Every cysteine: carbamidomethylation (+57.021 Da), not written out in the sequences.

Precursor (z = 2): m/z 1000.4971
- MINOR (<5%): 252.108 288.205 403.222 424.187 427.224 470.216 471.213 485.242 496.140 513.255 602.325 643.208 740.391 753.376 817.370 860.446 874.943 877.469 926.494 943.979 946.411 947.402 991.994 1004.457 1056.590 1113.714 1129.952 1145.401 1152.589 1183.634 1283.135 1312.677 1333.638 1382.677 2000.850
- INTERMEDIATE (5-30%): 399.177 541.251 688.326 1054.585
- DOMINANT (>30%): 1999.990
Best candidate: GGHFAAFEEPELLAQDIR
How sure: 99%
Mods: none
Formula: C90H134N24O28
Theoretical neutral mass: 1998.9799 Da
Precursor mass error: -0.1 ppm
Backbone bonds with an ion: 9 of 17
Source protein: Epoxide hydrolase 1 (EPHX1, P07099)
Position in protein: 429-446
Taxon: Homo sapiens
Measured neutral mass: 1998.980 Da
Order not shown by the fragments: G1-H3, P10-L13, A14-D16, I17-R18
What each peak is: 288.205 y(2), 602.325 y(5), 1054.585 y(9), 1183.634 y(10), 1312.677 y(11), 874.943 y(15) 2+, 252.108 b(3), 399.177 b(4), 470.216 b(5), 541.251 b(6), 688.326 b(7), 817.370 b(8), 946.411 b(9), 513.255 a(6), 991.994 precursor-NH3 2+, 1999.990 precursor

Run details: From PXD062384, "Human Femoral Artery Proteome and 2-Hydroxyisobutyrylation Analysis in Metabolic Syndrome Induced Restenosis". In terms of species, the sample is from Homo sapiens. Digested with trypsin. The experiment used timsTOF Pro as its mass spectrometer. Multiply charged fragments may be listed at their singly charged m/z, since the data were charge-deconvoluted.